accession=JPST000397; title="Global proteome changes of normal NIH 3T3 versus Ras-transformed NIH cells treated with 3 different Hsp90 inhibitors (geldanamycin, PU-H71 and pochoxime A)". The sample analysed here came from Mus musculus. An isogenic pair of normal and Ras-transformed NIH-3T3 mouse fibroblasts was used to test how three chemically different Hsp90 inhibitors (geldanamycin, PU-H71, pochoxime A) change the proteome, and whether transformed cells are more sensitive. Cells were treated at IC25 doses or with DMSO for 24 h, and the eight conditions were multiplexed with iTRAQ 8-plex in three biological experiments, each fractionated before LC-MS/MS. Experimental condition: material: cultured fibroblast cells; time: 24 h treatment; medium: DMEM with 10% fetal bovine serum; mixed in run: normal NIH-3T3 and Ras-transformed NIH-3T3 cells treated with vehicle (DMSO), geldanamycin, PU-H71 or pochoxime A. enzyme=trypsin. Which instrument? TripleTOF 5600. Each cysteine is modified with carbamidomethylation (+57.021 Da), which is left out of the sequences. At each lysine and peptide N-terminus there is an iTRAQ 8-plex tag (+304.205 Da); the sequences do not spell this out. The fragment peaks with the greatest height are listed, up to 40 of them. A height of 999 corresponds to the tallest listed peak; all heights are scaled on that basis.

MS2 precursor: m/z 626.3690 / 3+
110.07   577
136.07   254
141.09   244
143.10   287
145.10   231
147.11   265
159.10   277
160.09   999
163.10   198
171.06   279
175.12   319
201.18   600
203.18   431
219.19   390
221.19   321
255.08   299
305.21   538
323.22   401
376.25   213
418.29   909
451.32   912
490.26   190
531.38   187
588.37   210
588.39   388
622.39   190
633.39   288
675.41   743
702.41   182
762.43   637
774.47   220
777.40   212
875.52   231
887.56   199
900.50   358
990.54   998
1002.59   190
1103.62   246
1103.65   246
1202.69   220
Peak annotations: 110.07 imm H; 418.29 b1; 451.32 y1; 588.37 y2; 633.39 b3; 675.41 y3; 762.43 b4; 774.47 y4; 875.52 b5; 887.56 y5; 990.54 b6; 1002.59 y6; 1103.62 b7; 1202.69 b8
Interpretation: LSQELDLVSHK (prob. 0.99)
Modified residues: only the fixed ones; Monoisotopic mass: 1876.0879 Da; Intensity explained: 44%; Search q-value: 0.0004; Protein's organism: Mus musculus